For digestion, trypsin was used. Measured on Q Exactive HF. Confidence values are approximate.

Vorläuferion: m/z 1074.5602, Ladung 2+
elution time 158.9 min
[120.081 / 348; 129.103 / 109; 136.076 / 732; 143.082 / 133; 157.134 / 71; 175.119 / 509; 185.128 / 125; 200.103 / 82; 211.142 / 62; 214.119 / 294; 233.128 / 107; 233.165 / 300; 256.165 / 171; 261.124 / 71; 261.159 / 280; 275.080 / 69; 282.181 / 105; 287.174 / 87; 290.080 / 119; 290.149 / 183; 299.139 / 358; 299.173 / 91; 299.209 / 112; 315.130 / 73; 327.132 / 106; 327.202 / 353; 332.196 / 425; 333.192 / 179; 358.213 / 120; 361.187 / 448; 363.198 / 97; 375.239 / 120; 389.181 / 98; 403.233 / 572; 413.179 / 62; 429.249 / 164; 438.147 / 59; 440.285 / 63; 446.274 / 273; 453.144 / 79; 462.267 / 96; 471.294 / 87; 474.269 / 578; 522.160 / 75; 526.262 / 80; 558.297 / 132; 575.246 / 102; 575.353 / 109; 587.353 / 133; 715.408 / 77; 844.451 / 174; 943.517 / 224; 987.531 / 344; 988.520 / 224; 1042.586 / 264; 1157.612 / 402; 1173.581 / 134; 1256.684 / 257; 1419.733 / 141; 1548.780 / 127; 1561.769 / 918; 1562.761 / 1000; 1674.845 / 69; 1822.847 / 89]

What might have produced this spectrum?
FIAAAIPYQGEPWEIVTSR (0.99)

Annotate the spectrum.
1562.761 y13+i; 1561.769 y13; 136.076 Y immonium; 474.269 b5; 403.233 b4; 175.119 y1; 332.196 b3; 327.202 internal IAAA; 120.081 F immonium; 987.531 y8; 233.165 a2; 214.119 internal AAA; 261.159 b2; 446.274 a5; 256.165 internal IAA; 1173.581 y10; 143.082 internal AA; 587.353 b6; 185.128 internal IA; 375.239 a4; 575.353 y5; 233.128 internal PY-CO; 282.181 internal AIP; 575.246 internal PYQGE; 389.181 internal PYQ; 363.198 y3; 462.267 y4; 526.262 internal PWEI; 315.130 internal QGE; 261.124 internal PY; 157.134 internal IA-CO; 1674.845 y14; 211.142 internal IP; 413.179 internal EPW
Probable co-eluting peptide: YYGGC[+57.0215]EYVDVVEQLAIDR (2+), giving 327.132 b2; 715.408 y6; 844.451 y7; 943.517 y8; 1042.586 y9; 1157.612 y10; 1256.684 y11; 1548.780 y13